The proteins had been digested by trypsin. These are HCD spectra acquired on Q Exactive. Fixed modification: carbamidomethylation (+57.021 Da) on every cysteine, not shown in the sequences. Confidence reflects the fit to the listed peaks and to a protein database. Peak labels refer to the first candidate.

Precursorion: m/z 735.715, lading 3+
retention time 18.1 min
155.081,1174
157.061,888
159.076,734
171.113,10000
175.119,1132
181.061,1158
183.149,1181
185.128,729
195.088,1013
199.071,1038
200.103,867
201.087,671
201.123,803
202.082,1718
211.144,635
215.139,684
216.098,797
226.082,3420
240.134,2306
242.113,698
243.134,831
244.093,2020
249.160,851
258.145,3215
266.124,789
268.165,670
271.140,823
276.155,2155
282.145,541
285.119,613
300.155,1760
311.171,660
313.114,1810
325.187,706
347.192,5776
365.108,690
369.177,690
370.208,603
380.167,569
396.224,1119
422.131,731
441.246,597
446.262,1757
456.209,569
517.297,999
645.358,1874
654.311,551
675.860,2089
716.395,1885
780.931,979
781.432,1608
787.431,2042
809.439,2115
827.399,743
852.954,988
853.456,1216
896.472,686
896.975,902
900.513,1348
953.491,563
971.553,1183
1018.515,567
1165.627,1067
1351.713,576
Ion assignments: y2 +EK (276.155), y3 +A (347.192), y4 +V (446.262), y5 +A (517.297), y7 +GA (645.358), y8 +A (716.395), y9 +A (787.431), y10 +L (900.513), y11 +A (971.553), y13 +GH (1165.627), y15++ +GQ (675.860), y17++ +PL (780.931), y18++ +G (809.439), y19++ +S (852.954), y20++ +S (896.472), y21++ +N (953.491), b2 +GI (171.113), b3 +E (300.155), y2-H2O (258.145), b3-H2O (282.145), int. GP (155.081), int. PL-CO (183.149), int. AL (185.128), int. GH (195.088), int. AAG (200.103), int. AE (201.087), int. NS (202.082), int. PL (211.144), int. IE-CO (215.139), int. EN-CO (216.098), int. EN-H2O (226.082), int. SGP (242.113), int. IE (243.134), int. EN (244.093), int. GHA (266.124), int. GPL (268.165), int. AAGA (271.140), int. GPLG (325.187), int. GQGH (380.167), int. PLGQ (396.224), y17++ iso1 (781.432), y19++ iso1 (853.456), y20++ iso1 (896.975)
Call: GIENSSGPLGQGHALAAGAAVAEK
Confidence in the match: 50%
Other possibilities: GIENSSGPLGQGHAIAAGAAVAEK, probability 50%